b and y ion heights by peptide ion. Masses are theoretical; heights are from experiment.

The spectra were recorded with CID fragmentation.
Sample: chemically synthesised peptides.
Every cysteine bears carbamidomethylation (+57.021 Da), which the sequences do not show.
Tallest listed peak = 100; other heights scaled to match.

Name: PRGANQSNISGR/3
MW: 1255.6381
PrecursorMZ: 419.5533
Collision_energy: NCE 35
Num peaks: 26
175.12 6 y1
216.63 4 y4(2+)
232.14 8 y2
248.63 4 b5(2+)
254.16 3 b2
273.65 6 y5(2+)
312.66 22 b6(2+)
317.17 8 y6(2+)
319.17 59 y3
356.18 28 b7(2+)
381.20 16 y7(2+)
382.22 6 b4
413.20 100 b8(2+)
432.26 37 y4
438.22 6 y8(2+)
469.74 53 b9(2+)
473.74 8 y9(2+)
496.26 14 b5
502.25 8 y10(2+)
513.26 20 b10(2+)
546.30 49 y5
580.30 16 y11(2+)
624.32 8 b6
633.33 20 y6
711.35 1 b7
825.40 3 b8

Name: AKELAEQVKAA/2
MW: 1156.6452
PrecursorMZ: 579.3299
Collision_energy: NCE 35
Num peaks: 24
200.14 16 b2
257.16 2 b5(2+)
258.66 5 y5(2+)
289.19 21 y3
329.18 15 b3
358.70 1 y7(2+)
388.26 13 y4
415.24 2 y8(2+)
435.24 2 b8(2+)
442.27 20 b4
479.76 5 y9(2+)
499.29 40 b9(2+)
513.30 27 b5
516.31 24 y5
534.81 100 b10(2+)
543.81 39 y10(2+)
642.35 19 b6
645.36 28 y6
716.39 40 y7
770.40 13 b7
829.48 34 y8
869.47 76 b8
958.52 56 y9
997.57 15 b9

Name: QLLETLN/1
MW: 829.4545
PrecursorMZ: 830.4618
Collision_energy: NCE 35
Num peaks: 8
242.15 2 b2
347.19 4 y3
355.23 5 b3
476.24 9 y4
484.28 17 b4
585.32 23 b5
589.32 14 y5
698.41 100 b6

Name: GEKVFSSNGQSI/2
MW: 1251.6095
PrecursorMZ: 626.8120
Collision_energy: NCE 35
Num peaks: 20
219.13 10 y2
315.17 4 b3
347.19 1 y3
404.21 3 y4
414.23 22 b4
518.26 13 y5
533.78 6 y10(2+)
561.30 100 b5
598.30 2 y11(2+)
605.29 16 y6
648.34 16 b6
692.32 58 y7
735.37 9 b7
839.39 22 y8
849.41 9 b8
906.43 2 b9
938.46 12 y9
1034.49 21 b10
1066.55 2 y10
1121.52 2 b11